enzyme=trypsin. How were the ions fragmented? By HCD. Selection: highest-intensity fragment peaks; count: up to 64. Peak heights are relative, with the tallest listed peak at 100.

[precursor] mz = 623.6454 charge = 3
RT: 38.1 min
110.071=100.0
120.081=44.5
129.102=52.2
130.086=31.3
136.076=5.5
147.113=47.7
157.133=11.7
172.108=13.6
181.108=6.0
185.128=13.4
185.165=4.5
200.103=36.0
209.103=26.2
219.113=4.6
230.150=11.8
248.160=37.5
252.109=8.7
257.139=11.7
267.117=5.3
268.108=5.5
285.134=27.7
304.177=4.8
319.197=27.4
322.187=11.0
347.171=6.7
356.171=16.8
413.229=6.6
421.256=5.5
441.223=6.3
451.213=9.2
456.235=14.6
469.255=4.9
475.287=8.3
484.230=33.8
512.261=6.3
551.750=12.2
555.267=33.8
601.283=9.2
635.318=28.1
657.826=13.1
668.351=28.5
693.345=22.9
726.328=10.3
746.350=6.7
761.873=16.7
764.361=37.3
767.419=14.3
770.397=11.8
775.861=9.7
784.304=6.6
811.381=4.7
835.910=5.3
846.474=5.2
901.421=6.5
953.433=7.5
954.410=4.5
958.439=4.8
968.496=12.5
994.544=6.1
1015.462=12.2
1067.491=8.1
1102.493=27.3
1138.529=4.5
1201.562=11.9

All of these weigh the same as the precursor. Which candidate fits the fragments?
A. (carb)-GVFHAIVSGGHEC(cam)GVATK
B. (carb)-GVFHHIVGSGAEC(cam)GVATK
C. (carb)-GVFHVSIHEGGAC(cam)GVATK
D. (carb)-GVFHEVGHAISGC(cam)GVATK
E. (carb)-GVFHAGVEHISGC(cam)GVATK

A, which is (carb)-GVFHAIVSGGHEC(cam)GVATK. The counts of b and y ions that match are 28 for A, 14 for B, 13 for C, 13 for D and 15 for E.

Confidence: 99%
Fragment annotation: y(1) 147.113, y(2) 248.160, y(3) 319.197, y(5) 475.287, y(6) 635.318, y(7) 764.361, y(8) 901.421, y(8)^2+ 451.213, y(9) 958.439, y(10) 1015.462, y(11) 1102.493, y(11)^2+ 551.750, y(12) 1201.562, y(12)^2+ 601.283, y(13)^2+ 657.826, y(14)^2+ 693.345, y(15)^2+ 761.873, b(2) 200.103, b(3) 347.171, b(4) 484.230, b(5) 555.267, b(6) 668.351, b(7) 767.419, b(9)^2+ 456.235, b(10) 968.496, b(14)^2+ 726.328, b(15)^2+ 775.861, b(16)^2+ 811.381, y(1)-H2O 129.102, y(1)-NH3 130.086, y(2)-H2O 230.150, y(7)-H2O 746.350, a(2) 172.108, AI-CO internal 157.133, HA-CO internal 181.108, AI internal 185.128, HA internal 209.103, GGH internal 252.109, FH-CO internal 257.139, FH internal 285.134, HAI internal 322.187, FHA internal 356.171, HAIV internal 421.256, FHAI internal 469.255, imm H 110.071, imm F 120.081